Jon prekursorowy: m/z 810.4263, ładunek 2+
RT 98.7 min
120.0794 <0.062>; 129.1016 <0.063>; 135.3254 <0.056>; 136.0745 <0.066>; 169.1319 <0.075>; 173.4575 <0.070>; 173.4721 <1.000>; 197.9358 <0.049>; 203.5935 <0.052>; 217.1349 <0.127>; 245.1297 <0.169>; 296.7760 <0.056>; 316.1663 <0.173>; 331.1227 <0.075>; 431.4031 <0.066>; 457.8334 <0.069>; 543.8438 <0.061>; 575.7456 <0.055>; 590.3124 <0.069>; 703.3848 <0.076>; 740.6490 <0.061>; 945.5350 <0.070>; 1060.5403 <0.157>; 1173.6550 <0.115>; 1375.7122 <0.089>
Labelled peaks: 590.3124 (y6), 703.3848 (y7 +L), 945.5350 (y9 +EL), 1060.5403 (y10 +D), 1173.6550 (y11 +L), 1375.7122 (y13 +AM), 245.1297 (b2 +LM), 316.1663 (b3 +A), 129.1016 (y1-H2O), 217.1349 (a2)
Best hit: LMAMLDELLSGDIAK (prob. 99%)
Modifications: none | Error: +4.3 ppm | Share of listed intensity explained: 37% | Protein: EH domain-containing protein 2 (H4Q32_014268, A0ABQ8LTC3) | Measured neutral mass: 1618.838 Da | Cleavage: one end was not made by the enzyme

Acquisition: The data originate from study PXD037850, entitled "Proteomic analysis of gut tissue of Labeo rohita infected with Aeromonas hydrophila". Material from Labeo rohita was analysed. The sample: material: intestine tissue; treatment: vehicle (PBS injection); time: 48 hours post infection. The proteins were cleaved with trypsin. MS/MS on Orbitrap Fusion, fragmentation by HCD.